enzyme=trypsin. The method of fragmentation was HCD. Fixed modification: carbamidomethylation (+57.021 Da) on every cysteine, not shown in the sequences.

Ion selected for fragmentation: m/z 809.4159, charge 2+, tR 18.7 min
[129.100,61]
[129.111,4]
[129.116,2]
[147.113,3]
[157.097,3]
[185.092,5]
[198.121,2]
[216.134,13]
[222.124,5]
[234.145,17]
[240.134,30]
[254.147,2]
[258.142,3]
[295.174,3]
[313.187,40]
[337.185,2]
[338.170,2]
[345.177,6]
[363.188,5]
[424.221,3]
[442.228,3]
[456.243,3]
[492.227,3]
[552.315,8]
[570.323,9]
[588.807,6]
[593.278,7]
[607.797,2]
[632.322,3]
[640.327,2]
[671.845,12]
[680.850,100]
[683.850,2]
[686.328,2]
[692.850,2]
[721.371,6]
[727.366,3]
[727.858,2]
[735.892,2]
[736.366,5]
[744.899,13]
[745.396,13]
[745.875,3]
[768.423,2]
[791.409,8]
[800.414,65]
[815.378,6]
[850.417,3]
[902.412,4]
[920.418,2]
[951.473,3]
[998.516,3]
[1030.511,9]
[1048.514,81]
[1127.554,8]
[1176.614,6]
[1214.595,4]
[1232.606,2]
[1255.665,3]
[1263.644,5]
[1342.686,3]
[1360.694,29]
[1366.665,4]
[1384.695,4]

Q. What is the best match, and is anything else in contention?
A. EKPSKPTEKTEESK (prob. 99%)

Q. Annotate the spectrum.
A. y1-H2O at 129.100, y1 at 147.113, internal PS-CO at 157.097, internal PS at 185.092, y2-H2O at 216.134, y2 at 234.145, b2-H2O at 240.134, b2 at 258.142, internal KPS-H2O at 295.174, internal KPS at 313.187, b3-H2O at 337.185, b3-NH3 at 338.170, y3-H2O at 345.177, y3 at 363.188, b4-H2O at 424.221, b4 at 442.228, internal KPTE at 456.243, y4 at 492.227, b5-H2O at 552.315, b5 at 570.323, y10^2 at 588.807, y5 at 593.278, y11^2 at 632.322, internal PSKPTE at 640.327, y12-H2O^2 at 671.845, y12^2 at 680.850, b12-H2O^2 at 683.850, b12^2 at 692.850, y6 at 721.371, b13-H2O^2 at 727.366, b13-NH3^2 at 727.858, y13-H2O^2 at 735.892, b13^2 at 736.366, y13^2 at 744.899, y13^2 13C at 745.396, b7 at 768.423, p-H2O^2 at 800.414, y7 at 850.417, y9-H2O at 1030.511, y9 at 1048.514, y10 at 1176.614, b11 at 1255.665, y11 at 1263.644, y12-H2O at 1342.686, y12 at 1360.694, b12 at 1384.695

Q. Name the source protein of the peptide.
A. Calpastatin (CAST, P20810), residues 383 to 396.

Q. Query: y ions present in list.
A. y1, y2, y3, y4, y5, y6, y7, y9, y10, y11, y12 and y13.

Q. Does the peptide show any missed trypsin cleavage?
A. 1 (after K9).